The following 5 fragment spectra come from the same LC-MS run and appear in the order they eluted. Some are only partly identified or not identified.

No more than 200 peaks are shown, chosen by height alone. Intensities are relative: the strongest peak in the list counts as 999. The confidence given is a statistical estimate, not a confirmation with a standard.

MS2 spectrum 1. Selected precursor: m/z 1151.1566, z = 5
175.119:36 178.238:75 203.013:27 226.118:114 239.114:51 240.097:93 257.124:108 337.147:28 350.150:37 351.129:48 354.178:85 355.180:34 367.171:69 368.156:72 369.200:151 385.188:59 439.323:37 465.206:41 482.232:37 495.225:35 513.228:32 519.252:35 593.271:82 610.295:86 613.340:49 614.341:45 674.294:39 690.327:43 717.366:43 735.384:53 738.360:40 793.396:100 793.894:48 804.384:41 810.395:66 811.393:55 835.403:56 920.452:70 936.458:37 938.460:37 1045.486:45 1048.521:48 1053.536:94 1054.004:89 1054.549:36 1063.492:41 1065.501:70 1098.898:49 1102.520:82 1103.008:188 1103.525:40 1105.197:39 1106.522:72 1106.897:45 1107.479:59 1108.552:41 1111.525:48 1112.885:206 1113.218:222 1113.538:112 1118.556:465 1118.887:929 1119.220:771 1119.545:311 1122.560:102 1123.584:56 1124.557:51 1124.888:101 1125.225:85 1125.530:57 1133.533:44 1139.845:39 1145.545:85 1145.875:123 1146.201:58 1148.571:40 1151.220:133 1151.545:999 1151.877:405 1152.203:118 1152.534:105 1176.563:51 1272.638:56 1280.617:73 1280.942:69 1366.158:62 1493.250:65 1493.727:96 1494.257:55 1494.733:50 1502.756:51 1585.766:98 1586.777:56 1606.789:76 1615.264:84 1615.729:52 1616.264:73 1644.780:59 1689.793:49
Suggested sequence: unidentified
Precursor neutral mass: 5750.747 Da

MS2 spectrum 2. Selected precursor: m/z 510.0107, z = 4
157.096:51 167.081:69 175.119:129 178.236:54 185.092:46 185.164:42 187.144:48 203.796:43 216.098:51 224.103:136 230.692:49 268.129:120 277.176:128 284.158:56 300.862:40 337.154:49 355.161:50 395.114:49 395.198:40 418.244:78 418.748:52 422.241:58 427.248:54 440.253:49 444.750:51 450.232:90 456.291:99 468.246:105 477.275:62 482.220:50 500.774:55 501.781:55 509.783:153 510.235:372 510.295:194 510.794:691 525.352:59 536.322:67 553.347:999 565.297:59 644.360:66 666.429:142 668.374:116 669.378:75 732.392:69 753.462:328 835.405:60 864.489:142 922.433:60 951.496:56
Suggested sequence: not identified
Precursor neutral mass: 2036.014 Da

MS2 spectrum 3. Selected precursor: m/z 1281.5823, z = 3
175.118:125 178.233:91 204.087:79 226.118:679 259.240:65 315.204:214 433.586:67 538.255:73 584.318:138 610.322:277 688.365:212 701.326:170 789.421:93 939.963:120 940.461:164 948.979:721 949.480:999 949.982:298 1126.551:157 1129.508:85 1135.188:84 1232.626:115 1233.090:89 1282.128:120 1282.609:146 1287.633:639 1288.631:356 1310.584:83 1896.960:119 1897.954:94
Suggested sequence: ATAVPDSLC[Carbamidomethyl]KT[Phospho]PEDIST[Phospho]PPEGTKPC[Carbamidomethyl]LQTPVTSER
Estimated probability: 20%
Close rivals: ATAVPDS[Phospho]LC[Carbamidomethyl]KTPEDIST[Phospho]PPEGTKPC[Carbamidomethyl]LQTPVTSER 10%; AT[Phospho]AVPDSLC[Carbamidomethyl]KTPEDIST[Phospho]PPEGTKPC[Carbamidomethyl]LQTPVTSER 5%; ATAVPDSLC[Carbamidomethyl]KT[Phospho]PEDIS[Phospho]TPPEGTKPC[Carbamidomethyl]LQTPVTSER 5%; something else 60%
Precursor neutral mass: 3841.725 Da
Explained peaks for the leading candidate: y1 175.12 | b3-H2O 226.12 | internal PPEGTK 610.32 | y6 688.37 | internal PDSLC[Carbamidomethyl]K 701.33 | y7 789.42 | y17-H2O^2+ 939.96 | y17-NH3^2+ 940.46 | y17^2+ 948.98 | y17^2+ isotope 949.48 | y17^2+ 2nd isotope 949.98 | b11-H3PO4 1126.55 | y11 1287.63 | y11 isotope 1288.63 | y17 1896.96 | y17 isotope 1897.95

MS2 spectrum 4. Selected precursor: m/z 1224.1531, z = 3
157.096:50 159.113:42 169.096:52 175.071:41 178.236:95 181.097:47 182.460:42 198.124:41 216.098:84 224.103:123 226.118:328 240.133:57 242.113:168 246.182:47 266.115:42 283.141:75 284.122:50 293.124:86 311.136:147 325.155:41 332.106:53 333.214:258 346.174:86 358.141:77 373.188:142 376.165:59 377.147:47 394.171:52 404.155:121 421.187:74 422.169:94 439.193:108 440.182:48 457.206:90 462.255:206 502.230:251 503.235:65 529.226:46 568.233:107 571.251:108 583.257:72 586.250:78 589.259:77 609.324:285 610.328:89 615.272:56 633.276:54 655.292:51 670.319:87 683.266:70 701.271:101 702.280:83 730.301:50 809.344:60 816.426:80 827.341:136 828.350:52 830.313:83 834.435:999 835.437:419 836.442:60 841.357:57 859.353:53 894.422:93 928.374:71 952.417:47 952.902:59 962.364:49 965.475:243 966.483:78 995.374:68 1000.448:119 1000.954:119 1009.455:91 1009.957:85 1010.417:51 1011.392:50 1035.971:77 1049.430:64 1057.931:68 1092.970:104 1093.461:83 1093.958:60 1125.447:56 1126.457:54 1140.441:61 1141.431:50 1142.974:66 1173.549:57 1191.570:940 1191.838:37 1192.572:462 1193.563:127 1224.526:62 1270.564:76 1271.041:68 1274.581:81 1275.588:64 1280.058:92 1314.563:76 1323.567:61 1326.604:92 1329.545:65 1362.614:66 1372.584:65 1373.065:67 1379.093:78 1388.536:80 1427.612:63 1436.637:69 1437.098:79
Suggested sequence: GPSSQEDESGGLEDS[Phospho]PDRGAC[Carbamidomethyl]ST[Phospho]PEMPQFESVK
Estimated probability: 80%
Close rivals: GPSSQEDESGGLEDS[Phospho]PDRGAC[Carbamidomethyl]S[Phospho]TPEMPQFESVK 10%
Organism: Mus musculus | Precursor neutral mass: 3669.437 Da
Explained peaks for the leading candidate: internal SS 175.07 | internal PQ-CO 198.12 | internal SQ 216.10 | b3-H2O 224.10 | internal PQ 226.12 | b3 242.11 | y2 246.18 | b4-H2O 311.14 | internal DES 332.11 | y3 333.21 | internal PEM 358.14 | internal PQF 373.19 | b5-H2O 439.19 | b5-NH3 440.18 | b5 457.21 | y4 462.26 | internal PQFE 502.23 | internal PQFE isotope 503.24 | internal PSSQE 529.23 | b6-H2O 568.23 | internal PEMPQ 583.26 | b6 586.25 | internal PQFES 589.26 | y5 609.32 | y5 isotope 610.33 | b7-H2O 683.27 | b7 701.27 | b7 isotope 702.28 | y12^2+ 730.30 | y7-H2O 816.43 | b8 830.31 | y7 834.44 | y7 isotope 835.44 | y7 2nd isotope 836.44 | y16^2+ 952.42 | b18^2+ 962.36 | y8 965.48 | y8 isotope 966.48 | y18-H3PO4^2+ 1009.46 | y18-H3PO4^2+ isotope 1009.96 | y18-H2O^2+ 1049.43 | y19-H3PO4^2+ 1092.97 | y10-H2O 1173.55 | y10 1191.57 | y10 isotope 1192.57 | y11 1372.58 | b14 1388.54

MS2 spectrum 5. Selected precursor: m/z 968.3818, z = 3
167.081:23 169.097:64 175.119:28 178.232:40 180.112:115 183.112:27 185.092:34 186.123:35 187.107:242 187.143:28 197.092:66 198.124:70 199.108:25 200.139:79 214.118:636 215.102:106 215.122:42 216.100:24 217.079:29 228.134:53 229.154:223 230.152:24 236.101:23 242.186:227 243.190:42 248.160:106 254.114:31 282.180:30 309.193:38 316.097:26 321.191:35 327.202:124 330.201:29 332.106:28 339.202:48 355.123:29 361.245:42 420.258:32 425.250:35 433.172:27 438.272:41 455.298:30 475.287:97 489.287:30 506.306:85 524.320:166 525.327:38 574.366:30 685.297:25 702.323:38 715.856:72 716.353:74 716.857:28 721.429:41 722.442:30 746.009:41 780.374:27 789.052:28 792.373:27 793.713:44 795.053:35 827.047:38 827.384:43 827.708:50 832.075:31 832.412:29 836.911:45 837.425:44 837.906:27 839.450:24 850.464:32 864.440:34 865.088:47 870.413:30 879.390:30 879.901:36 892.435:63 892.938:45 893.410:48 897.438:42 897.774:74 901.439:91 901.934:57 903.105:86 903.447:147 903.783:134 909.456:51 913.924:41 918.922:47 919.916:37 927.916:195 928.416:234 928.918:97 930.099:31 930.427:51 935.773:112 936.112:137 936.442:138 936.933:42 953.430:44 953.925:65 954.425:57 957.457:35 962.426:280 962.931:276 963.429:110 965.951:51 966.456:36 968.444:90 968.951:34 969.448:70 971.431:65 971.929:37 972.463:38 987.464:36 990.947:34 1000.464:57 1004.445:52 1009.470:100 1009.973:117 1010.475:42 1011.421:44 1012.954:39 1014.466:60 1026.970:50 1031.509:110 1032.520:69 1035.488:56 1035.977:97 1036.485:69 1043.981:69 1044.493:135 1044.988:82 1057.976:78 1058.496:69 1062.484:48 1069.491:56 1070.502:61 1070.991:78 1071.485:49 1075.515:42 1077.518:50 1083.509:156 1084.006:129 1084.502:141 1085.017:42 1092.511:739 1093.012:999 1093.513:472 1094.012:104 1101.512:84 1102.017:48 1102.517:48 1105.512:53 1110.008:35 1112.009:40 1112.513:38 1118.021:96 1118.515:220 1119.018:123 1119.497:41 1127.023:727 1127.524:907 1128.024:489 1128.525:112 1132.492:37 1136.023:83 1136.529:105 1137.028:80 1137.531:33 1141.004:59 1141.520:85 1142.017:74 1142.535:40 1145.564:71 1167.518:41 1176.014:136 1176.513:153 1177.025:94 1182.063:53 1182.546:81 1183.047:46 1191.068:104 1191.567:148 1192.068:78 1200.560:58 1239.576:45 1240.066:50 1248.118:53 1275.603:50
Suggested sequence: DVMSDETNNEETES[Phospho]PS[Phospho]QEFVNITK
Estimated probability: 30%
Close rivals: DVMS[Phospho]DETNNEETES[Phospho]PSQEFVNITK 5%; DVMSDETNNEET[Phospho]ES[Phospho]PSQEFVNITK 5%; DVMSDET[Phospho]NNEETES[Phospho]PSQEFVNITK 5%; something else 55%
Precursor neutral mass: 2902.124 Da
Explained peaks for the leading candidate: a2 187.11 | b2-H2O 197.09 | b2 215.10 | y2-H2O 230.15 | y2 248.16 | y3 361.25 | b4 433.17 | y4 475.29 | y5 574.37 | y6 721.43 | y7 850.46

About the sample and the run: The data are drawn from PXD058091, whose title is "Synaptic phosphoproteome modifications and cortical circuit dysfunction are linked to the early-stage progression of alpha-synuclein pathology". Source organism: Mus musculus. Sample conditions: strain: C57; material: sensorimotor cortex homogenate; treatment: monomeric alpha-synuclein (control); time: 3 months post-injection; extract: phosphopeptide enrichment (PolyMAC). The protease here was trypsin. MS/MS on Orbitrap Fusion Lumos, fragmentation by HCD.